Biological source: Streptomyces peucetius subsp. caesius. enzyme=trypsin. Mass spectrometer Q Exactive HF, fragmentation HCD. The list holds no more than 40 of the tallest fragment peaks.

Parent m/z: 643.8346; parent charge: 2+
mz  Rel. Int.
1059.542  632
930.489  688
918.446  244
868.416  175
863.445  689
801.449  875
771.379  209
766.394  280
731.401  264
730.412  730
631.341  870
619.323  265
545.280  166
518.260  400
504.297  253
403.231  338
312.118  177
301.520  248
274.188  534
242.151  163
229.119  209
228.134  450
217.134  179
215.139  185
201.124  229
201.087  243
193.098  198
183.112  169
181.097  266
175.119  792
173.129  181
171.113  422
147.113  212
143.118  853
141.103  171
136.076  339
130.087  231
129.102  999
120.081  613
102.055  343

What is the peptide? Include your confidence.
AGVEEAVLDEVR
Assignment confidence: 99%

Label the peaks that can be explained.
immonium E 102.06, AV-CO internal 143.12, AV internal 171.11, y1 175.12, EA internal 201.09, VE-CO internal 201.12, b3 228.13, VE internal 229.12, y2 274.19, y3 403.23, y4 518.26, y5 631.34, y6 730.41, y7 801.45, y8 930.49, y9 1059.54

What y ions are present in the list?
y1, y2, y3, y4, y5, y6, y7, y8 and y9.

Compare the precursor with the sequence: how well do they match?
The calculated m/z comes out at 643.8330, for an error of +2.5 ppm.

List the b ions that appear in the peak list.
b3.

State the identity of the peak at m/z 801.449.
At m/z 801.449: y7, corresponding to the last 7 residues (AVLDEVR), charge 1+.